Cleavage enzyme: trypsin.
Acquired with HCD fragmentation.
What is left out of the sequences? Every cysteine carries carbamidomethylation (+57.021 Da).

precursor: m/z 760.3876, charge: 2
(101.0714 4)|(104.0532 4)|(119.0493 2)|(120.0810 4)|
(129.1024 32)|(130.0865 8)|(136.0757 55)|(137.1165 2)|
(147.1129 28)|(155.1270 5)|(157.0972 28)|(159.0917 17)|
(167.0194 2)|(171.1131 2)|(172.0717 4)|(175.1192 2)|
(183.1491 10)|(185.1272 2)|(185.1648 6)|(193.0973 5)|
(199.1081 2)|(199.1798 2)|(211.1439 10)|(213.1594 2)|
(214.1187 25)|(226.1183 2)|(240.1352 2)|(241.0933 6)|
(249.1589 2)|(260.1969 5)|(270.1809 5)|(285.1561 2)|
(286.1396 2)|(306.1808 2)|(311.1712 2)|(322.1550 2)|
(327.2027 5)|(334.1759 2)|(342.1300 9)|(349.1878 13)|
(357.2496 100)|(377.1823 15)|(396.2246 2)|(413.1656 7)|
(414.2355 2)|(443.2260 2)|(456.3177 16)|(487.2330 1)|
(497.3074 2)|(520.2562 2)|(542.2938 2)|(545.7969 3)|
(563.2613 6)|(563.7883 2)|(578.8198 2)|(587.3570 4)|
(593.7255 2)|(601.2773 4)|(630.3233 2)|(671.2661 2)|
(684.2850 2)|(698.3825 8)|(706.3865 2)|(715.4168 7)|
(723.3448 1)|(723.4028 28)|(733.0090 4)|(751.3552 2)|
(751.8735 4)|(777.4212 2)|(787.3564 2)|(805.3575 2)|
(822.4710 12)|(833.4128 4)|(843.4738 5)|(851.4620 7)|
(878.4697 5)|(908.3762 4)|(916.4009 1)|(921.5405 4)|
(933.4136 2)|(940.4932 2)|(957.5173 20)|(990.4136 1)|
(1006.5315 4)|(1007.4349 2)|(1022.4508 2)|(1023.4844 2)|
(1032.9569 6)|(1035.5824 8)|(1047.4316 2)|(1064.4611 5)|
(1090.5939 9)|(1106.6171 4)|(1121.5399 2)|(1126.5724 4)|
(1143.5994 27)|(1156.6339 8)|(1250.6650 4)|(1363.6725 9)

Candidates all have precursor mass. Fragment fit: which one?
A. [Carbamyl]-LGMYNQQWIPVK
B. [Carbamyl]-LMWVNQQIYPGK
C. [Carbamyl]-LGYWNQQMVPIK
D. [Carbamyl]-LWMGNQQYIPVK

[Carbamyl]-LGYWNQQMVPIK, candidate C. Matches (b and y ions) = 6 for A, 3 for B, 17 for C and 5 for D.

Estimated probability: 0.99
Peak assignments: 101.0714 -> Imm-Q; 104.0532 -> Imm-M; 129.1024 -> a1+; 130.0865 -> y1-NH3+; 136.0757 -> Imm-Y; 147.1129 -> y1+; 157.0972 -> b1+; 159.0917 -> Imm-W; 183.1491 -> internal PI-CO; 211.1439 -> internal PI; 214.1187 -> b2+; 260.1969 -> y2+; 349.1878 -> a3+; 357.2496 -> y3+; 377.1823 -> b3+; 456.3177 -> y4+; 487.2330 -> internal QQMV; 563.2613 -> b4+; 563.7883 -> y9-NH3++; 587.3570 -> y5+; 715.4168 -> y6+; 751.8735 -> precursor-NH3++; 787.3564 -> b6-H2O+; 805.3575 -> b6+; 843.4738 -> y7+; 916.4009 -> b7-NH3+; 933.4136 -> b7+; 940.4932 -> y8-NH3+; 957.5173 -> y8+; 1047.4316 -> b8-NH3+; 1064.4611 -> b8+; 1126.5724 -> y9-NH3+; 1143.5994 -> y9+; 1363.6725 -> y11+